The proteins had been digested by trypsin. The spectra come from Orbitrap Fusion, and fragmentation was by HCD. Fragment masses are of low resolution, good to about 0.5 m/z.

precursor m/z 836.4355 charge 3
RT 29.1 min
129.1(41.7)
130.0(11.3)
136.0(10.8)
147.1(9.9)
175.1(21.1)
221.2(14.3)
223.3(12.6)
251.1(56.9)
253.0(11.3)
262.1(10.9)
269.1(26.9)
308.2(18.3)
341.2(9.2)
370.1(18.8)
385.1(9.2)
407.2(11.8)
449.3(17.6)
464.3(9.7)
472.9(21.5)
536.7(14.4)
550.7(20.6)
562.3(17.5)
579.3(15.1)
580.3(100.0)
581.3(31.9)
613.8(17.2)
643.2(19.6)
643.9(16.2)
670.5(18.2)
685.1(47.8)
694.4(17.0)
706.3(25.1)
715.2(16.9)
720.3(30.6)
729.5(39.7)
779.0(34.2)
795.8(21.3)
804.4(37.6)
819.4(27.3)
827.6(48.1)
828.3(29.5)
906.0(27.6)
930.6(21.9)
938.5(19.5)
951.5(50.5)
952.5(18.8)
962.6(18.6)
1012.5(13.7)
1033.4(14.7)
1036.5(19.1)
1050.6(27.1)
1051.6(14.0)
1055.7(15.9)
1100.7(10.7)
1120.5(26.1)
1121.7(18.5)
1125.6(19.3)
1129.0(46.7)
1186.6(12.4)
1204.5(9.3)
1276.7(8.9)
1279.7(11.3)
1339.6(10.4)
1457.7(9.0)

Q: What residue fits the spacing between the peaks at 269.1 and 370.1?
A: A residue mass of 101.0, that of threonine (T), matches the observed gap of 101.0.

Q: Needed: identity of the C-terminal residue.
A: L/I, that is, leucine or isoleucine.

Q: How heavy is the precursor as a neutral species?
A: 2506.285 Da [(m/z − 1.00728) × 3].

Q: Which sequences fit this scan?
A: LHGVHQHYQGAGTAVNGTVPLTHI, near certain, 99%

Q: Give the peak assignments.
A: 269.1 (y2) | 370.1 (y3) | 580.3 (y5) | 951.5 (y9) | 1050.6 (y10) | 1279.7 (y13) | 1100.7 (y21(2+)) | 1129.0 (y22(2+)) | 251.1 (b2) | 308.2 (b3) | 407.2 (b4) | 550.7 (b9(2+)) | 579.3 (b10(2+)) | 643.2 (b12(2+)) | 1457.7 (b14) | 729.5 (b14(2+)) | 779.0 (b15(2+)) | 562.3 (y5-H2O) | 819.4 (y8-H2O) | 720.3 (b14-H2O(2+)) | 906.0 (b18-H2O(2+)) | 136.0 (imm(Y)) | 581.3 (y5 isotope) | 952.5 (y9 isotope) | 1051.6 (y10 isotope)

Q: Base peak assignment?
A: That peak, m/z 580.3, is y5: the last 5 residues (PLTHI), charge 1+.